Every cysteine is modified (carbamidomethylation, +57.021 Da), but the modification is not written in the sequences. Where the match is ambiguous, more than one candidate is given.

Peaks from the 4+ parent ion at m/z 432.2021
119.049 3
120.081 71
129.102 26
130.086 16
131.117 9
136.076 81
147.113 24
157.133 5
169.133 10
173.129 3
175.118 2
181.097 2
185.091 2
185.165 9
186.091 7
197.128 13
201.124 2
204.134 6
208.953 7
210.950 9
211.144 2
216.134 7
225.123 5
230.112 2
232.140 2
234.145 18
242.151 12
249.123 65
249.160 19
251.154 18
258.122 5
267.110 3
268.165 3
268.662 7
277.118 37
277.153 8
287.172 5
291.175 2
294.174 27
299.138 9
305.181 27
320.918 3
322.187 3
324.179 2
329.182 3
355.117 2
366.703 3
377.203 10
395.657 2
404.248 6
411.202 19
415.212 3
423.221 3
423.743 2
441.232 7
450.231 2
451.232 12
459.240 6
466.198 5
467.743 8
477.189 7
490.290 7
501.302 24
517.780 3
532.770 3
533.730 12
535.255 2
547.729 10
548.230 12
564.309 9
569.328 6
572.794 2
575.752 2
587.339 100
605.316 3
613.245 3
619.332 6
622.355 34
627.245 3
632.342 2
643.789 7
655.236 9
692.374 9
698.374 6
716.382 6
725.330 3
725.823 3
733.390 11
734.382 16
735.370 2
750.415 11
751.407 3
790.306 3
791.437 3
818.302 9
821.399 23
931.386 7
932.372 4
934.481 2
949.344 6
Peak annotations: y(1)-H2O = 129.10, y(1)-NH3 = 130.09, imm Y = 136.08, y(1) = 147.11, y(2)-H2O = 216.13, y(2) = 234.15, y(5)-H2O++ = 242.15, a(2) = 249.16, y(5)++ = 251.15, int(PVA) = 268.17, b(2) = 277.15, y(3)-H2O = 287.17, y(3) = 305.18, int(CGH) = 355.12, y(4) = 404.25, b(7)++ = 466.20, y(5) = 501.30, b(8)++ = 547.73, b(8)++ 13C = 548.23, b(9)++ = 613.25, y(6) = 632.34, y(11)++ = 643.79, y(12)++ = 725.33, b(7) = 931.39
Matches:
  IYYCGHHYMPVASK, probability 0.99
Modified residues: only the fixed ones | Formula: C79H112N20O20S2 | Mass error: -0.6 ppm | Intensity explained: 32% | Organism: Nezara viridula | Precursor neutral mass: 1724.779 Da | Stretches of unproven order: I1-Y2, C4-H7
Probably mixed in: AIHEIQVISDEQSKK, 4+, precursor 431.98. Ions: b(3) = 322.19, b(4) = 451.23, b(5) = 564.31, b(6) = 692.37, b(7) = 791.44, y(7) = 821.40, y(8) = 934.48

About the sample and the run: Organism of origin: Nezara viridula. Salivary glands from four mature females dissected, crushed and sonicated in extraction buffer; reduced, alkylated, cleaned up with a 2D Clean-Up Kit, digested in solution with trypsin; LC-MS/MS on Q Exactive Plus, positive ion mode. Conditions of this sample: material: salivary glands; sex and stage: mature female; extract: soluble protein extract, trypsin digest. The sample was digested using trypsin. Instrument | Q Exactive Plus.